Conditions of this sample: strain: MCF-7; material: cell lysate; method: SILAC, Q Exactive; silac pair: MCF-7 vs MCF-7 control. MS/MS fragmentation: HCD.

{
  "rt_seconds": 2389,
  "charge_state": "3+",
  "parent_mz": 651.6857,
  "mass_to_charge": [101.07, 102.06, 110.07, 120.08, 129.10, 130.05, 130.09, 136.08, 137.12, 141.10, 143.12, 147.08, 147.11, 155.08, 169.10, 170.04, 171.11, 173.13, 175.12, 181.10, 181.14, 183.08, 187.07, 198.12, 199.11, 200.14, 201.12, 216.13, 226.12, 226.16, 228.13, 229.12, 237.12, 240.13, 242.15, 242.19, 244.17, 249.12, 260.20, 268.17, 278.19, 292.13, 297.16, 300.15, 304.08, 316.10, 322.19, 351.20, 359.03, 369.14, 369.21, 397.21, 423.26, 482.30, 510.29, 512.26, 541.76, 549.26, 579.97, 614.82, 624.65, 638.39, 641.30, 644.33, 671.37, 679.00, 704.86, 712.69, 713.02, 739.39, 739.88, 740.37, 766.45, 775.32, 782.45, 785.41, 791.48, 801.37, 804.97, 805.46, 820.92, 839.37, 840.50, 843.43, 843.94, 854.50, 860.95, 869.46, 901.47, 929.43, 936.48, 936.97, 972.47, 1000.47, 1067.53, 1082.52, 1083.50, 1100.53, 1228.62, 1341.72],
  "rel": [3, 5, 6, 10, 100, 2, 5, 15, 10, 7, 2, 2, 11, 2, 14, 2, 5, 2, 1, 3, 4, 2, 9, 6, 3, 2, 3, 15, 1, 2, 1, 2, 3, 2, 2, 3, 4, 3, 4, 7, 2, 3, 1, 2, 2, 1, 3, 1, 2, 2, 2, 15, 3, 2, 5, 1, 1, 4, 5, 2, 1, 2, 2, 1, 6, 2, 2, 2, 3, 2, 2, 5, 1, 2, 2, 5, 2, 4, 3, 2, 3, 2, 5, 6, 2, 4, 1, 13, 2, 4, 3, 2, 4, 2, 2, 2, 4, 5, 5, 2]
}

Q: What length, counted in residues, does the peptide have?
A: 17 residues in total.

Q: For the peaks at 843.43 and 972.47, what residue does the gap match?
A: Between the peaks lies a gap of 129.04, matching glutamate (E), for which the residue mass is 129.04.

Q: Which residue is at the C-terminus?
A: Lysine (K).

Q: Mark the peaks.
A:
129.10 y1-H2O
136.08 Y immonium
216.13 b2
397.21 int(PAVE)
869.46 y15(2+)
147.11 y1
120.08 F immonium
268.17 int(PAV)
198.12 b2-H2O
843.43 y7
671.37 y5
510.29 int(PAVEI)
130.09 y1-NH3
1100.53 y9
102.06 E immonium
785.41 y13(2+)
1228.62 y10
579.97 y15(3+)
260.20 y2
972.47 y8
1083.50 y9-NH3
423.26 y3
820.92 y14(2+)
101.07 Q immonium
242.19 y2-H2O
199.11 b2-NH3
1341.72 y11
614.82 y10(2+)
638.39 int(PAVEIK)
242.15 b5(2+)
1082.52 y9-H2O
300.15 int(AVE)
541.76 y9-H2O(2+)
860.95 y15-NH3(2+)

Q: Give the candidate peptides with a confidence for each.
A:
- SKPAVEIKQEGDTFYIK	99%